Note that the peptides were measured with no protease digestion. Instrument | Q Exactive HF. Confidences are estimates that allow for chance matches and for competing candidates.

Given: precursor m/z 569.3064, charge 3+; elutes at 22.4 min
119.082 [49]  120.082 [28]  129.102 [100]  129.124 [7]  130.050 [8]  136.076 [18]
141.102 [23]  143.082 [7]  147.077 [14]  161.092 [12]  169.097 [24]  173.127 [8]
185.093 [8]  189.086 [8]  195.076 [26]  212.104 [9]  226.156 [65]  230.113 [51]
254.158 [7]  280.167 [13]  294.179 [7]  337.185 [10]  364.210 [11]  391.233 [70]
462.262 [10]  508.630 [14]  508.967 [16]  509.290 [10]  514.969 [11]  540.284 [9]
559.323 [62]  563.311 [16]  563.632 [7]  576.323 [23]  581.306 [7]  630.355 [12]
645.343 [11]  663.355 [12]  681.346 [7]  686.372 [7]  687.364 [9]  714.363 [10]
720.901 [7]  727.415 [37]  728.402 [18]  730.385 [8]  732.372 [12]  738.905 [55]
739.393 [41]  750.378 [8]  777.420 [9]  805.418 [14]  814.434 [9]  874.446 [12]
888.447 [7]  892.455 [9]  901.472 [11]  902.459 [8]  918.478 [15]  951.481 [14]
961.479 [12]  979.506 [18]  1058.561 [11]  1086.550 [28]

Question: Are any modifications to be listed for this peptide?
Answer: No.

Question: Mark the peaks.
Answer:
ion	m/z
y2	294.179
y3	391.233
y4	462.262
y5	559.323
y5²⁺	280.167
y6	630.355
y7	727.415
y7²⁺	364.210
y8	814.434
y9	901.472
y15²⁺	738.905
b2	230.113
b5	540.284
b8	805.418
b9	892.455
b10	979.506
y15-NH3²⁺	730.385
b2-H2O	212.104
b9-H2O	874.446
b10-H2O	961.479
parent-H2O³⁺	563.311
parent-NH3³⁺	563.632
internal PA-CO	141.102
internal PA	169.097
internal PK	226.156
internal PR	254.158
internal PAPA	337.185
internal PRGPPA	576.323
imm F	120.082

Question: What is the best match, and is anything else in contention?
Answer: {"TQPRGPPASSPAPAPKF": "near certain"}

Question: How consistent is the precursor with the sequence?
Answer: Error in ppm: +1.5 (calculated m/z 569.3055).